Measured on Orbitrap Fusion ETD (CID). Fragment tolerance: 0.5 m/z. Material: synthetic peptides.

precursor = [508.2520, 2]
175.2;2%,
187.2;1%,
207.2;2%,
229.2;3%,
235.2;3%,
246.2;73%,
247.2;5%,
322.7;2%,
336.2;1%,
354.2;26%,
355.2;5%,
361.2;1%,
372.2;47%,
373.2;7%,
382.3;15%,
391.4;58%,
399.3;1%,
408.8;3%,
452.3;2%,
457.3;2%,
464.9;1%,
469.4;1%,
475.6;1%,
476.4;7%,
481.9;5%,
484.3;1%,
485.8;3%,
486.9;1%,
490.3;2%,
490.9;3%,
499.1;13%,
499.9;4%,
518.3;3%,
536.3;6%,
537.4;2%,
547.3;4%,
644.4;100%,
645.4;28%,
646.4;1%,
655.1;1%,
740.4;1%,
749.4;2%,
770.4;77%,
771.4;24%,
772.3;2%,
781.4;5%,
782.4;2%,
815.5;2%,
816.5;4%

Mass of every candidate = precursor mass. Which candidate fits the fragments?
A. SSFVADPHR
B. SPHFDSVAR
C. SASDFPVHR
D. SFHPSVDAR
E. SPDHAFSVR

Answer: D
Series b and y, matched ions: 3 for A, 8 for B, 6 for C, 14 for D and 4 for E.

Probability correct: 0.99
Matched peaks: 175.2 -> y1, 207.2 -> a2, 229.2 -> y2-NH3, 235.2 -> b2, 246.2 -> y2, 354.2 -> b3-H2O, 361.2 -> y3, 372.2 -> b3, 373.2 -> b3 M+1, 382.3 -> y7-H2O 2+, 391.4 -> y7 2+, 499.1 -> parent-H2O 2+, 547.3 -> y5, 644.4 -> y6, 645.4 -> y6 M+1, 770.4 -> b7, 771.4 -> b7 M+1, 781.4 -> y7, 782.4 -> y7 M+1